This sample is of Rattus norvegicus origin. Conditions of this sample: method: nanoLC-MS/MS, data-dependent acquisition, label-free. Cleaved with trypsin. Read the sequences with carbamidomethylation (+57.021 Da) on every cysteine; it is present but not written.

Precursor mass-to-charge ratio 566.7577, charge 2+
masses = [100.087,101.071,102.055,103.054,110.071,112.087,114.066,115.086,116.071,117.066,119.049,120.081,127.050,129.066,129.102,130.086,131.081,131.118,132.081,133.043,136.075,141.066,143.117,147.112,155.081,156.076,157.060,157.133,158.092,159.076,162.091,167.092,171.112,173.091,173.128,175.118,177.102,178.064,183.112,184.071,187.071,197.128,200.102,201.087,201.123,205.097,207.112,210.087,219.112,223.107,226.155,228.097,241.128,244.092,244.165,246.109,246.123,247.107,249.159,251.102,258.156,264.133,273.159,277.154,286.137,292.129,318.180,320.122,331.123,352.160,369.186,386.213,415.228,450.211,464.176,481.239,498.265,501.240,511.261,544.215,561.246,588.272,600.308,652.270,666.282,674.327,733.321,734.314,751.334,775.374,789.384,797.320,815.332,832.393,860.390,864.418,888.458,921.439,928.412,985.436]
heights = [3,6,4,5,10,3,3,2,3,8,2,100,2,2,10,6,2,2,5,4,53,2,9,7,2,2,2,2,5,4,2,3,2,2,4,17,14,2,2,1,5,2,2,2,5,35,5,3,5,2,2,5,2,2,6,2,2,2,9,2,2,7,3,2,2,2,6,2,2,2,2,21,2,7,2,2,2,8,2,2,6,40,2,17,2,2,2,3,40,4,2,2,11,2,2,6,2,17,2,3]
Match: FGLYSDQM(ox)R
Assignment confidence: confident
Modifications: oxidation on M8
Formula: C49H73N13O16S
Monoisotopic mass: 1131.5019 Da
Precursor mass error: -0.9 ppm
Share of listed intensity explained: 68%
Bonds covered: 6 of 8
Organism: Rattus norvegicus
Neutral mass: 1131.501 Da
Residues whose order the peaks leave open: S5-D6, Q7-M8
Peak identities: Imm-F = 120.081, Imm-Y = 136.075, y5-CH4SO = 588.272, y6-CH4SO = 751.334, b2 = 205.097, y3-CH4SO = 386.213, y5 = 652.270, y1 = 175.118, y8-CH4SO = 921.439, a2 = 177.102, y6 = 815.332, internal GL-CO = 143.117, internal LY-CO = 249.159, y4-CH4SO = 501.240, y3 = 450.211, b3 = 318.180, Imm-Q = 101.071, y7-CH4SO = 864.418, y1-NH3 = 158.092, y8 = 985.436, Imm-R-NH3 = 112.087, internal YS = 251.102, internal SDQ = 331.123, b4 = 481.239, y2-CH4SO = 258.156, internal GL = 171.112, internal DQ = 244.092, y6-H2O = 797.320, internal YS-CO = 223.107, y7 = 928.412, internal LY = 277.154